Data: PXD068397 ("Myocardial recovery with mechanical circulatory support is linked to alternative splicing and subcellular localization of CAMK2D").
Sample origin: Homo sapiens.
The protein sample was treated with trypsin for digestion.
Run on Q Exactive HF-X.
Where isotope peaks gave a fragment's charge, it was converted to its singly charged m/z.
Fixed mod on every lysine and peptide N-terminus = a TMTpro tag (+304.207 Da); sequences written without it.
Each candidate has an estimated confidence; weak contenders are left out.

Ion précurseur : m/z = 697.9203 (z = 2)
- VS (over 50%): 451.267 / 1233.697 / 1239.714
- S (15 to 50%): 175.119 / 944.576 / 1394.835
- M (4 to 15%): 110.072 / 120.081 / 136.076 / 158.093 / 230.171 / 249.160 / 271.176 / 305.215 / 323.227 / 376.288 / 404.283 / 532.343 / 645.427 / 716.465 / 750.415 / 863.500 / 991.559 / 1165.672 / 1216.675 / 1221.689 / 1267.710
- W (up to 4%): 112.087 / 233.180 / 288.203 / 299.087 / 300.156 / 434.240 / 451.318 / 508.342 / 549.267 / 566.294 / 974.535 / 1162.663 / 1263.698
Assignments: 175.119 = y1 +R | 288.203 = y2 +L | 451.267 = y3 +Y | 566.294 = y4 +D | 750.415 = y6 +AL | 863.500 = y7 +I | 991.559 = y8 +Q | 404.283 = b1 +V | 532.343 = b2 +Q | 645.427 = b3 +I | 716.465 = b4 +A | 944.576 = b6 +LD | 158.093 = y1-NH3 | 271.176 = y2-NH3 | 434.240 = y3-NH3 | 549.267 = y4-NH3 | 974.535 = y8-NH3 | 376.288 = a1 | 1394.835 = precursor | 300.156 = internal-ALD | 112.087 = imm(R-NH3) | 136.076 = imm(Y) | 305.215 = cleaved tag
ID: VQIALDYLR (99%)
Elemental formula: C58[13C]7H108N14[15N]2O17; Error: +0.5 ppm; Share of listed intensity explained: 51%; Bond coverage: 8 of 8; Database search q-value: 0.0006; From protein: Plectin (PLEC, Q15149)